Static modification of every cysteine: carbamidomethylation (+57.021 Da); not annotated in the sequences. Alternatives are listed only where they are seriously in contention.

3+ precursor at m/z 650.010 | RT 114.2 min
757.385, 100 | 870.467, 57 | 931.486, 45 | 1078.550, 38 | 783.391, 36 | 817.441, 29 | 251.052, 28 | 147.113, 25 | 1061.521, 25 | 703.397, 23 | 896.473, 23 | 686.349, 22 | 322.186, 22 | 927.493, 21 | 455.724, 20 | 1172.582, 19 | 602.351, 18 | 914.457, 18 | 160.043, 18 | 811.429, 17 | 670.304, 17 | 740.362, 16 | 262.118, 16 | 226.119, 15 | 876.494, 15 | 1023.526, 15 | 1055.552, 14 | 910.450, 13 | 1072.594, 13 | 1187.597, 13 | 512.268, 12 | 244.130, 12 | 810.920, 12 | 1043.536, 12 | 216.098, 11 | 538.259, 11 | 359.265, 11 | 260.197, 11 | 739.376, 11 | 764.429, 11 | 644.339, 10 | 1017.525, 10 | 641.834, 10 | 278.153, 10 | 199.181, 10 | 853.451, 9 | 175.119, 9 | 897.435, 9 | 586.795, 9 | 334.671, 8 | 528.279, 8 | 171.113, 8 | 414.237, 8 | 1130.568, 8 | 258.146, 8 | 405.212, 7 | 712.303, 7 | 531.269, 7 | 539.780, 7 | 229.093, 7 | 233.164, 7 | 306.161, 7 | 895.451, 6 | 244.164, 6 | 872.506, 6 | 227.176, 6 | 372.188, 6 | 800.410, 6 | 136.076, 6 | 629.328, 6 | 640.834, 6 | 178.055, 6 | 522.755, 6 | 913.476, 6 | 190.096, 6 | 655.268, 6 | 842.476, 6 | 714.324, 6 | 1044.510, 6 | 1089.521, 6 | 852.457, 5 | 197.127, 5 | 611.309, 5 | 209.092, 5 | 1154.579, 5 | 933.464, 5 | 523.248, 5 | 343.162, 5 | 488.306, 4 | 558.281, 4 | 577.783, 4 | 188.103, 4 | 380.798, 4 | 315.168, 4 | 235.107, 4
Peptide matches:
1. KDAVNTGAIFNNTNEVLK	99%
PTMs: none | Molecular formula: C84H138N24O29 | Matched intensity: 54% | Bonds covered: 17 of 17 | Precursor neutral mass: 1947.008 Da
Ion assignments: 147.113 [y1] | 188.103 [int NT-CO] | 216.098 [int NT] | 226.119 [b2-H2O] | 229.093 [int NN] | 244.130 [b2] | 260.197 [y2] | 262.118 [int FN] | 306.161 [b6-H2O²⁺] | 315.168 [b3] | 334.671 [b7-H2O²⁺] | 343.162 [int NEV] | 359.265 [y3] | 372.188 [int VNTG] | 414.237 [b4] | 488.306 [y4] | 528.279 [b5] | 531.269 [y9-NH3²⁺] | 539.780 [y9²⁺] | 602.351 [y5] | 611.309 [b6-H2O] | 629.328 [b6] | 644.339 [prec-NH3³⁺] | 686.349 [b7] | 703.397 [y6] | 739.376 [b8-H2O] | 740.362 [b8-NH3] | 757.385 [b8] | 800.410 [y7-NH3] | 817.441 [y7] | 842.476 [a9] | 852.457 [b9-H2O] | 853.451 [b9-NH3] | 870.467 [b9] | 910.450 [y17²⁺] | 913.476 [y8-H2O] | 914.457 [y8-NH3] | 931.486 [y8] | 1017.525 [b10] | 1061.521 [y9-NH3] | 1078.550 [y9]
Apparently also in the isolation window: IGSFLLSESGYK, charge 2, m/z 650.84; its peaks: 171.113 [b2] | 258.146 [b3] | 405.212 [b4] | 670.304 [y6] | 783.391 [y7] | 896.473 [y8] | 1043.536 [y9] | 1130.568 [y10] | 1154.579 [b11] | 1187.597 [y11]

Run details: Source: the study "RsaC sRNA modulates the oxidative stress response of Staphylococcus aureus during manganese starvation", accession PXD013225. The sample material stems from Staphylococcus aureus. Recorded for this sample: material: cytoplasmic proteins; method: label-free nanoLC-MS/MS. For digestion, trypsin was used.